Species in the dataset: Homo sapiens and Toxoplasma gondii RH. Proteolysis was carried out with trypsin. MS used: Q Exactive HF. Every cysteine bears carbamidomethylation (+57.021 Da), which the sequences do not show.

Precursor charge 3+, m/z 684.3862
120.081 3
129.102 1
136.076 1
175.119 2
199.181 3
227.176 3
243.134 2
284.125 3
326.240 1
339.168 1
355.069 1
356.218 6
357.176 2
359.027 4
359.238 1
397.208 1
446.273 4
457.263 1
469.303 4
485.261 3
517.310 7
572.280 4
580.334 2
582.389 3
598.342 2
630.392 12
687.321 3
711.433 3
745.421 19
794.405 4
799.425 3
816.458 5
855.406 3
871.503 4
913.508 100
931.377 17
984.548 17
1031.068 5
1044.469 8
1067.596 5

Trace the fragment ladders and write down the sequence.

The precursor at m/z 684.3862 with charge 3+ has a neutral mass of 2050.137 Da.

y ions, from the C-terminus, starting at water plus a proton (19.018):
y1 175.119: +156.101 = R
y3 359.238: +184.119 = a gap that may be A + L/I (this step gives no order)
y4 446.273: +87.035 = S
y5 517.310: +71.037 = A
y6 630.392: +113.082 = L/I
y7 745.421: +115.029 = D
y8 816.458: +71.037 = A
y9 913.508: +97.050 = P
y10 984.548: +71.040 = A
Taking the last y ion from MH+ leaves 1066.60 = an unread stretch

b series | from N-terminus | start H+ (1.007):
b2 227.176: +226.169 = a mass that would fit L/I + L/I
b3 356.218: +129.042 = E
b4 469.303: +113.085 = L/I
b5 582.389: +113.086 = L/I
b6 711.433: +129.044 = E
b ion 1067.596: +356.163 = an unread stretch

Combined: {226.169}ELLE{356.163}APADLAS{184.119}R. These steps give only the mass of each gap. Each L may be isoleucine.

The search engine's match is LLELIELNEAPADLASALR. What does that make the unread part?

226.169 Da is LL, whose residues add up to 226.168.
356.163 Da is LNE, whose residues add up to 356.170.
184.119 Da is AL, whose residues add up to 184.121.
Peptide mass: 2050.131 Da (calculated).

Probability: 99%
Peak labels:
| m/z | ion |
|---|---|
| 175.119 | y1 |
| 199.181 | a2 |
| 227.176 | b2 |
| 243.134 | internal LE |
| 284.125 | internal PAD |
| 339.168 | internal ELN-18 |
| 356.218 | b3 |
| 357.176 | internal ELN |
| 359.238 | y3 |
| 397.208 | internal PADL |
| 446.273 | y4 |
| 457.263 | y9^2 |
| 469.303 | b4 |
| 485.261 | internal ELIE |
| 517.310 | y5 |
| 582.389 | b5 |
| 630.392 | y6 |
| 711.433 | b6 |
| 745.421 | y7 |
| 799.425 | y8-17 |
| 816.458 | y8 |
| 913.508 | y9 |
| 984.548 | y10 |
| 1067.596 | b9 |